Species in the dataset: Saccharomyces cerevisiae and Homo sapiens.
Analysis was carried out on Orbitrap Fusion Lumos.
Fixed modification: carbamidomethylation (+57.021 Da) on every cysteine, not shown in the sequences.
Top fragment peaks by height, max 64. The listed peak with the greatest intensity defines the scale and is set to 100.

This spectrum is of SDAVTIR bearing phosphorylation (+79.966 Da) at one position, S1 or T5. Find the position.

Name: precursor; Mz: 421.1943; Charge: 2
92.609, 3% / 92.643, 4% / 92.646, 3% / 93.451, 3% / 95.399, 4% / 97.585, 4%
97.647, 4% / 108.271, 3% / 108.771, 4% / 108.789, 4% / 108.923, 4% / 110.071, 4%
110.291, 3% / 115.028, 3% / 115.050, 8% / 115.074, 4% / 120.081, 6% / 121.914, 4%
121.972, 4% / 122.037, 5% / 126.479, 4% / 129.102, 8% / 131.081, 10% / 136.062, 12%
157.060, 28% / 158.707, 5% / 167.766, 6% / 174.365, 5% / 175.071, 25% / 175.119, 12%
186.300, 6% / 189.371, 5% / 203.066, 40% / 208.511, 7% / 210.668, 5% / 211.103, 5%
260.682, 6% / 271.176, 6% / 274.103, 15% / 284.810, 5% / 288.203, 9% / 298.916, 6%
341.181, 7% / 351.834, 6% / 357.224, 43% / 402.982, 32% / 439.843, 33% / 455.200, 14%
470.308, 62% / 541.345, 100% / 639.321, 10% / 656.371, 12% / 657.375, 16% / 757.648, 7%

Looking at b2 at 203.066, b3 at 274.103 and y5 at 639.321, the match is with T5, not with S1. The site is T5, and the peptide is written SDAVT(+79.97)IR.

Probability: 99%
Annotation:
175.119,y1
288.203,y2
639.321,y5
203.066,b2
274.103,b3
271.176,y2-17
470.308,y4-98
541.345,y5-98
656.371,y6-98
175.071,a2